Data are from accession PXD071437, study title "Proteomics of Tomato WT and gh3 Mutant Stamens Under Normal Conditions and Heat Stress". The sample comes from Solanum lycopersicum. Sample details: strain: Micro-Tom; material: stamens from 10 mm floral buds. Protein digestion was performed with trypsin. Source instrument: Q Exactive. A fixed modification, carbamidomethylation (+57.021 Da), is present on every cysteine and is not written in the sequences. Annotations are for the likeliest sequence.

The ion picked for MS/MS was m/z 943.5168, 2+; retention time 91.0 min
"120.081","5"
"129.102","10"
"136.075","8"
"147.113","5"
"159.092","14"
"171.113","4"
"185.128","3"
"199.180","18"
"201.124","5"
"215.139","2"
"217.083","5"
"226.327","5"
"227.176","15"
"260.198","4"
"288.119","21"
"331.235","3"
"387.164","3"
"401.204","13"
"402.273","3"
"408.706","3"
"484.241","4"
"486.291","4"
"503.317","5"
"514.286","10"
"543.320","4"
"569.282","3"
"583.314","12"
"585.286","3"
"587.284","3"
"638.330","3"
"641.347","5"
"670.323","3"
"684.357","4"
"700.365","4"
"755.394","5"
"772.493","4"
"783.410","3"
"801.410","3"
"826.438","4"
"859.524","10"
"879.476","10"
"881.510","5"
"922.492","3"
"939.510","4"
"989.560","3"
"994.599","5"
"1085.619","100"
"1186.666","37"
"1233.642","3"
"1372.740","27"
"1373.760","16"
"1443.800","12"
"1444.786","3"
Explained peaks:
mz,ion
129.102,y_1-H2O
147.113,y_1
159.092,immonium W
185.128,int. AL
199.180,a_2
201.124,int. LS
217.083,int. SE
227.176,b_2
260.198,y_2
288.119,int. SEA
331.235,y_3
387.164,int. EAW
401.204,int. LSEA
402.273,y_4
484.241,int. PESGL
486.291,y_5-NH3
503.317,y_5
514.286,b_5
543.320,y_11++
700.365,b_6
772.493,y_8
783.410,b_7-H2O
801.410,b_7
859.524,y_9
1085.619,y_11
1186.666,y_12
1372.740,y_13
1443.800,y_14
Peptide call: LLSEAWTPESGLVTAALK
Certainty: high
PTMs: none
Molecular formula: C86H140N20O27
Precursor error: -0.3 ppm
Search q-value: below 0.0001
Neutral mass: 1885.019 Da
Further peaks fit a co-eluting peptide: GLIKPGESVLIEPTSGNTGVGLAFMAAAK (3+, m/z 943.51): b_2 171.113, y_6 638.330, y_9 879.476, b_9 881.510, b_10 994.599